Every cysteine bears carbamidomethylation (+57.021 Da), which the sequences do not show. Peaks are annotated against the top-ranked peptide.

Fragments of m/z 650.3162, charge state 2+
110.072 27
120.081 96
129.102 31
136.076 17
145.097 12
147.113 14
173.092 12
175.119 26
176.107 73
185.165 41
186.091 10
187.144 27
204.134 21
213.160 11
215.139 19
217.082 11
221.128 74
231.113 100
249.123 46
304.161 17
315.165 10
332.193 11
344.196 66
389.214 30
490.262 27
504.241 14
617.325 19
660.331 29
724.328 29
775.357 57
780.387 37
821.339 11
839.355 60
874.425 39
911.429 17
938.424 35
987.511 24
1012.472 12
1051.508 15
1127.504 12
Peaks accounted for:
m/z 147.113: y1 +K
m/z 204.134: y2 +G
m/z 332.193: y3 +Q
m/z 389.214: y4 +G
m/z 490.262: y5 +T
m/z 724.328: y7 +SM[+15.9949]
m/z 839.355: y8 +D
m/z 938.424: y9 +V
m/z 1051.508: y10 +L
m/z 249.123: b2 +FT
m/z 129.102: y1-H2O
m/z 315.165: y3-NH3
m/z 660.331: y7-CH4SO
m/z 775.357: y8-CH4SO
m/z 821.339: y8-H2O
m/z 874.425: y9-CH4SO
m/z 987.511: y10-CH4SO
m/z 231.113: b2-H2O
m/z 344.196: b3-H2O
m/z 221.128: a2
m/z 185.165: int(LV-CO)
m/z 187.144: int(TL-CO)
m/z 213.160: int(LV)
m/z 215.139: int(TL)
m/z 120.081: Imm-F
Match: FTLVDSM[+15.9949]TGQGK (confident)
Mods: oxidation on M7; Molecular formula: C55H90N14O20S; Calculated monoisotopic mass: 1298.6177 Da; Precursor error: +0.1 ppm; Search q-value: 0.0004

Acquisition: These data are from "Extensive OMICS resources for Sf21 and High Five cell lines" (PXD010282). Species listed for the study: Spodoptera frugiperda and Trichoplusia ni. Recorded for this sample: strain: Sf21; material: cells; extract: tryptic peptides, high pH reversed-phase prefractionated; method: MaxQuant Andromeda peak list, HCD FTMS. Digestion enzyme: trypsin. Processing: isotope clusters collapsed and converted to charge 1; other peaks left as measured.